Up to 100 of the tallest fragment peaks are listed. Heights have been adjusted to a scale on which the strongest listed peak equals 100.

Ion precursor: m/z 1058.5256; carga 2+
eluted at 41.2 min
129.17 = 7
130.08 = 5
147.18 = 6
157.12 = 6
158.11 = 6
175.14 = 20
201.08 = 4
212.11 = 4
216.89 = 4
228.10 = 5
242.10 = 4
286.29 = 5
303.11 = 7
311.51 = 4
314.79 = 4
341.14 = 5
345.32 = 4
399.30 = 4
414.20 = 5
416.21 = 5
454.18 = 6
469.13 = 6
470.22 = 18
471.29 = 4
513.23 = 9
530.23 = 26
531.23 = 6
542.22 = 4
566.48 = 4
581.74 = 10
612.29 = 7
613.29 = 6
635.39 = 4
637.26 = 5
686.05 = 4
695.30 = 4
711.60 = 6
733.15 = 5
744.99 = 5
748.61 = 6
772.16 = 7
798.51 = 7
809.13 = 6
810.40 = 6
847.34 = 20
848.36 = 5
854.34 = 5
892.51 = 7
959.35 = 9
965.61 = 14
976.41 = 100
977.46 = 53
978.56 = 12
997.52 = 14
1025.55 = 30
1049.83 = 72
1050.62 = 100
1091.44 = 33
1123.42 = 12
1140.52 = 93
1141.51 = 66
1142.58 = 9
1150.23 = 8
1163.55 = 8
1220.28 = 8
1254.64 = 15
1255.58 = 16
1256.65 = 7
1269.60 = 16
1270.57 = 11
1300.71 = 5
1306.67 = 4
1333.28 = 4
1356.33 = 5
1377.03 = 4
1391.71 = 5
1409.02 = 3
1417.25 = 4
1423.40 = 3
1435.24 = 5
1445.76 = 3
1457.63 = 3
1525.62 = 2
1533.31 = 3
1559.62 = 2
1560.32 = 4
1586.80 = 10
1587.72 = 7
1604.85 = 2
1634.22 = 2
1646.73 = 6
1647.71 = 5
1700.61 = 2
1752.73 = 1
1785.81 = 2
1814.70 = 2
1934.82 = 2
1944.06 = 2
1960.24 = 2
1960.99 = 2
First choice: RIAEAAWQVN(deam)ESTENIGAR, probability 99%
Calculated monoisotopic mass: 2115.0345 Da
Precursor mass error: +1.0 ppm
Intensity explained: 63%
Bonds covered: 12 of 18
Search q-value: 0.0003
Order taken from the database: R1-A3, Q8-V9, S12-T13, G17-A18
Annotation: 976.41: y9, 1140.52: b10, 1049.83: p-H2O^2, 1141.51: b10 isotope, 977.46: y9 isotope, 1091.44: y10, 1025.55: b9, 530.23: y5, 847.34: y8, 175.14: y1, 470.22: b4, 1269.60: b11, 997.52: a9, 1123.42: b10-NH3, 1270.57: b11 isotope, 1586.80: b14, 959.35: y9-NH3, 513.23: a5 or y5-NH3, 303.11: y3, 1587.72: b14 isotope, 612.29: b6, 798.51: b7, 129.17: a1, 531.23: y5 isotope, 1646.73: y15, 158.11: y1-NH3, 157.12: y1-H2O, 416.21: y4, 848.36: y8 isotope, 1647.71: y15 isotope, 228.10: y2-H2O, 1300.71: y12-H2O, 341.14: b3, 471.29: b4 isotope, 242.10: a2, 1457.63: b13, 1700.61: b15, 1785.81: a16

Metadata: Digest: trypsin. Fragmentation: HCD; instrument: Orbitrap Fusion. Fragment tolerance: 0.5 m/z.